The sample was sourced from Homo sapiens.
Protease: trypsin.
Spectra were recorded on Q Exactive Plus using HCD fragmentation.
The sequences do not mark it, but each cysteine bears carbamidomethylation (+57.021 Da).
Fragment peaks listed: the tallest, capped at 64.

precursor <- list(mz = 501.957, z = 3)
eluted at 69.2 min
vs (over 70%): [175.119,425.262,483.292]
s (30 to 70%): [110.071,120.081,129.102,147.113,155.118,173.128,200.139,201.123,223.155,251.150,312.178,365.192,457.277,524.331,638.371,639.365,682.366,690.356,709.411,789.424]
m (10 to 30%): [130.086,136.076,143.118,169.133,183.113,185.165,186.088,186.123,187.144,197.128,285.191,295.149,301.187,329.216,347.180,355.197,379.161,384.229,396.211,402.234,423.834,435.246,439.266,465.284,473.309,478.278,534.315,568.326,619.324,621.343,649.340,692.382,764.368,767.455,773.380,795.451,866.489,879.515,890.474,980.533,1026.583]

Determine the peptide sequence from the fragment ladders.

Neutral mass 1502.849 Da (precursor m/z 501.957, 3+).

y-ion ladder, read starting at the C-terminus, from H2O plus a proton (19.018):
y1 175.119: +156.101 = R
y2 312.178: +137.059 = H
y3 425.262: +113.084 = L/I
y4 524.331: +99.069 = V
y5 638.371: +114.040 = N
y6 709.411: +71.040 = A
y8 879.515: +170.104 = tentatively A + V, or G + L/I, order unknown
y9 1026.583: +147.068 = F
Mass difference, last y ion to MH+: 477.27 = unidentified residues

Beginning at a proton (1.007), read the b ions from the N-terminus:
b ion 365.192: +364.185 = unidentified residues
b ion 478.278: +113.086 = L/I
b ion 682.366: +204.088 = tentatively F + G, order unknown
b ion 795.451: +113.085 = L/I
b ion 866.489: +71.038 = A
b ion 980.533: +114.044 = N

From b 682.366, y 879.515 and the neutral mass: 57.02 = G

Reading, N- to C-terminus: [364.185 Da]LFGLANVLHR (unresolved stretches are given as masses). L = Leu or Ile.

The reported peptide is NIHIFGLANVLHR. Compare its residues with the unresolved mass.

The gap of 364.185 is NIH, calculated 364.186.
Total: 1502.847 Da calculated, 1502.849 Da from the precursor.

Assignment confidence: 99%
Peak annotations: 175.119 y1 | 312.178 y2 | 425.262 y3 | 524.331 y4 | 638.371 y5 | 709.411 y6 | 879.515 y8 | 1026.583 y9 | 365.192 b3 | 478.278 b4 | 682.366 b6 | 795.451 b7 | 866.489 b8 | 980.533 b9 | 295.149 y2-NH3 | 621.343 y5-NH3 | 692.382 y6-NH3 | 347.180 b3-H2O | 200.139 a2 | 767.455 a7 | 186.088 int(AN) | 223.155 int(IH-CO) | 251.150 int(IH) | 110.071 imm H | 120.081 imm F